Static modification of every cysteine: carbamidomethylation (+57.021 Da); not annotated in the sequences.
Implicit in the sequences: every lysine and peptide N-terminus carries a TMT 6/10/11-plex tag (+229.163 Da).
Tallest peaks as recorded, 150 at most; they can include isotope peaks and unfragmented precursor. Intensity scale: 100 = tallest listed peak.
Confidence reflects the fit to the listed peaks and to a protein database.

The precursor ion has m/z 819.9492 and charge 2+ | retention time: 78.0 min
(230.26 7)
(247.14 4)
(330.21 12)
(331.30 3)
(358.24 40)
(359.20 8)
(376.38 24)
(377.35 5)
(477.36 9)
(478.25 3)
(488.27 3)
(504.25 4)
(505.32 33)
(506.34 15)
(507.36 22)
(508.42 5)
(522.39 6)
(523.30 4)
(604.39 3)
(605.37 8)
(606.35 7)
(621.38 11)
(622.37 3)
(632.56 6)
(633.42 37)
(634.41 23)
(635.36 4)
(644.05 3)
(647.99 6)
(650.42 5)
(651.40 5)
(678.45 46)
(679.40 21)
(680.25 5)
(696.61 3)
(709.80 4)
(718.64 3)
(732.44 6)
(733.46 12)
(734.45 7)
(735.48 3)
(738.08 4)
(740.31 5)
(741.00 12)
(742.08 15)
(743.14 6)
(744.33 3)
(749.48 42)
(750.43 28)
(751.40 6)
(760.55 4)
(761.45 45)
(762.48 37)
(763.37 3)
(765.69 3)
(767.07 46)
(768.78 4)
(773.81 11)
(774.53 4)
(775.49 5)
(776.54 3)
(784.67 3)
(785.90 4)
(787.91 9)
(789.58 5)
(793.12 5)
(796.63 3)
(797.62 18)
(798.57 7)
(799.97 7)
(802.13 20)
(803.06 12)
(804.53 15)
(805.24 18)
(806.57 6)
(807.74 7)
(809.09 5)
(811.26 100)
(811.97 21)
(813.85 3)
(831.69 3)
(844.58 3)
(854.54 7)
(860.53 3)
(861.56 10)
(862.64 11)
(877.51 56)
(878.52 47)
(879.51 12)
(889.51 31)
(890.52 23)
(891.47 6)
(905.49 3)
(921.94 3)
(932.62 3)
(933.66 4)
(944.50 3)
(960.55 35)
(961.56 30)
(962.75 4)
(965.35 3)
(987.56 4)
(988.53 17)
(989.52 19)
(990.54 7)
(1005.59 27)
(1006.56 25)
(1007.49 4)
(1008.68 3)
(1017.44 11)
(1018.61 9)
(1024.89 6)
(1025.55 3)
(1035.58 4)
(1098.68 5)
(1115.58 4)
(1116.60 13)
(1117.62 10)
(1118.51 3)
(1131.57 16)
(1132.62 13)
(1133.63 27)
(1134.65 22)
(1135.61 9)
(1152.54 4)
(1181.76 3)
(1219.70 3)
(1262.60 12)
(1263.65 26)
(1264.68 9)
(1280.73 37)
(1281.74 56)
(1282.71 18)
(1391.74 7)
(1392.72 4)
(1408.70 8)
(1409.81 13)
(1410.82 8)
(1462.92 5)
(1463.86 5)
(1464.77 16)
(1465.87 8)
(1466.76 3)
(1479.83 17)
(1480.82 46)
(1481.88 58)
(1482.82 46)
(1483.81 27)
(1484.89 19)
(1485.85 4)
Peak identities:
  376.38 y1 +K
  507.36 y2 +M
  621.38 y3 +N
  678.45 y4 +G
  749.48 y5 +A
  877.51 y7 +GA
  1005.59 y8 +Q
  1133.63 y9 +Q
  1280.73 y10 +F
  358.24 b1 +Q
  505.32 b2 +F
  633.42 b3 +Q
  761.45 b4 +Q
  889.51 b6 +GA
  960.55 b7 +A
  1017.44 b8 +G
  1131.57 b9 +N
  1262.60 b10 +M
  604.39 y3-NH3
  732.44 y5-NH3
  860.53 y7-NH3
  987.56 y8-H2O
  988.53 y8-NH3
  1115.58 y9-H2O
  1116.60 y9-NH3
  1263.65 y10-NH3
  488.27 b2-NH3
  330.21 a1
  477.36 a2
  605.37 a3
  733.46 a4
  861.56 a6
  377.35 y1 M+1
  506.34 b2 M+1
  508.42 y2 M+1
  622.37 y3 M+1
  679.40 y4 M+1
  1117.62 y9-NH3 M+1
  1132.62 b9 M+1
  1134.65 y9 M+1
  1264.68 y10-NH3 M+1
Matches:
#1 QFQQGAAGNMK isolated at M+1	highly likely, 90%
#2 EYRAAGEQEK	less likely, 5%
More than one sequence is compatible with the scan.
Observed mass: 1637.884 Da (M+1 peak) | Order taken from the database: G5-A6

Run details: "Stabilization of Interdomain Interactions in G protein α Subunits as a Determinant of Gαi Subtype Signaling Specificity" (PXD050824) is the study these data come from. This one is from Homo sapiens. Enzyme used for proteolysis: trypsin. The instrument in this experiment was Orbitrap Fusion; ions were fragmented by CID. Fragment m/z values are accurate only to about 0.5.